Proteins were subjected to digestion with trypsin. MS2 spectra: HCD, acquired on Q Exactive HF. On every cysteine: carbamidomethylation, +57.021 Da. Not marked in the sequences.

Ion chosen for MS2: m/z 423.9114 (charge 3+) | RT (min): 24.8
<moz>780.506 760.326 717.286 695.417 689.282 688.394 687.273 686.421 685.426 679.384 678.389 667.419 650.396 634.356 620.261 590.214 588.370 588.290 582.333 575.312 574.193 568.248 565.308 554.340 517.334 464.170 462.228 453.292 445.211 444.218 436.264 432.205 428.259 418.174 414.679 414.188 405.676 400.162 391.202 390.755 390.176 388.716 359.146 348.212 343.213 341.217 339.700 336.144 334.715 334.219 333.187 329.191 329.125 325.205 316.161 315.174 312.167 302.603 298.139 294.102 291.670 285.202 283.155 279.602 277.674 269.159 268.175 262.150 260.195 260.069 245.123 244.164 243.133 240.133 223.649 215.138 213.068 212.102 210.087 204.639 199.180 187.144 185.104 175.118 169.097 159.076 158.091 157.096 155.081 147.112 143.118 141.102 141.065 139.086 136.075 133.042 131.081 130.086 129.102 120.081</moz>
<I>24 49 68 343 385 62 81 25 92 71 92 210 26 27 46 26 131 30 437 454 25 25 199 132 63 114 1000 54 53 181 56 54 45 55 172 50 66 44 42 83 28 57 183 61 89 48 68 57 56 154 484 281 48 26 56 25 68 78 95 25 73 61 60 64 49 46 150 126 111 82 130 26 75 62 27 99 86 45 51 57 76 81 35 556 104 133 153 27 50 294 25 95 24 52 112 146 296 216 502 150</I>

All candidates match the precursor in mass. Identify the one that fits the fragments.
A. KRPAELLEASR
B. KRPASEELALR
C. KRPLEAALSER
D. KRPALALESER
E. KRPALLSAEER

A, sequence KRPAELLEASR. b and y ion matches: 12 for A, 3 for B, 5 for C, 3 for D and 3 for E.

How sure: 99%
Fragment assignments:
int(AS-CO) 131.081
int(AS-H2O) 141.065
int(PA-CO) 141.102
y1-NH3 158.091
int(AS) 159.076
int(PA) 169.097
y1 175.118
int(EL-CO) 215.138
int(EL) 243.133
y2-NH3 245.123
y2 262.150
b2-NH3 268.175
b5-NH3²⁺ 283.155
b2 285.202
b5²⁺ 291.670
int(PAE) 298.139
y3-H2O 315.174
y3-NH3 316.161
y3 333.187
b6-NH3²⁺ 339.700
b6²⁺ 348.212
b4-NH3 436.264
y4-H2O 444.218
b4 453.292
y4 462.228
a5 554.340
b5-NH3 565.308
y5 575.312
b5 582.333
a6 667.419
b6-NH3 678.389
y6 688.394
b6 695.417